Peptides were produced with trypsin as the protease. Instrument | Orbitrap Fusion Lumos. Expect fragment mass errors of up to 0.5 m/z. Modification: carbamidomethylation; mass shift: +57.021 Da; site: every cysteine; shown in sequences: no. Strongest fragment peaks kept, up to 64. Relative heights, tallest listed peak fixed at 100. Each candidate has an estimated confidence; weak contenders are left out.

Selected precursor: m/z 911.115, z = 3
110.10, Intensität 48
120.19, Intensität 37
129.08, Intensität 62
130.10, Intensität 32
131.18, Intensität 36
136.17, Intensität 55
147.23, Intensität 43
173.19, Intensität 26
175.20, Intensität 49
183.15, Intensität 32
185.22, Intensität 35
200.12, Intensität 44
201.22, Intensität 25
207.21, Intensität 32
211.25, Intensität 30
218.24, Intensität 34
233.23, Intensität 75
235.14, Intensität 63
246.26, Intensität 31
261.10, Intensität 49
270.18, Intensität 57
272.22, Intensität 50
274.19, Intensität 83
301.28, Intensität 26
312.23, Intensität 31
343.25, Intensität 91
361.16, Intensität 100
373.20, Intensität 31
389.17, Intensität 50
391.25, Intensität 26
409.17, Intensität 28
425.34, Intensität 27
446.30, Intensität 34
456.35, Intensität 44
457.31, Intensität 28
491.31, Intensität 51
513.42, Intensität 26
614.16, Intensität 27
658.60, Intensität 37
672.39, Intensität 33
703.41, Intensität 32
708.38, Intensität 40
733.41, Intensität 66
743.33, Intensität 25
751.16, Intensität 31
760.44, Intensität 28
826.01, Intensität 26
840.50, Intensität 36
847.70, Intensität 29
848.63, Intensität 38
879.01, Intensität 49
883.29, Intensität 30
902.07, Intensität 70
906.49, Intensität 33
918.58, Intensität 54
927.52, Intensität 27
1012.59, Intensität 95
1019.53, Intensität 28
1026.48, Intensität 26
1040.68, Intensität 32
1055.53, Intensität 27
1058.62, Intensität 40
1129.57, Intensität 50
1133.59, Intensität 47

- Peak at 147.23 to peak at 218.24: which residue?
  Delta = 71.01; match: alanine (A) (residue mass 71.04).

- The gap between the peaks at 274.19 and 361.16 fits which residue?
  It works out to 86.97, which fits serine (S) (residue mass 87.03).

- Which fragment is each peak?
  361.16	b3+
1012.59	y17++
274.19	b2+
136.17	imm(Y)
491.31	y4+
1129.57	y19++
110.10	imm(H)
147.23	y1+
708.38	b6+
840.50	y7+
218.24	y2+
1040.68	y9+
703.41	y6+
246.26	a2+ or y4++
1055.53	b9+
614.16	y15+++

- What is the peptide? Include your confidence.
    ICSIPHPSYHEEQLAEHIVSWAK: very strong, 99%

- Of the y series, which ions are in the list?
  y1, y2, y4, y6, y7, y9, y15, y17 and y19.

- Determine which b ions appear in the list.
  b2, b3, b6 and b9.

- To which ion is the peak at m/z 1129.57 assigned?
  m/z 1129.57 is due to y19++, that is, the last 19 residues (PHPSYHEEQLAEHIVSWAK), charge 2+.

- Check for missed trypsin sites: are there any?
  Missed cleavages: none.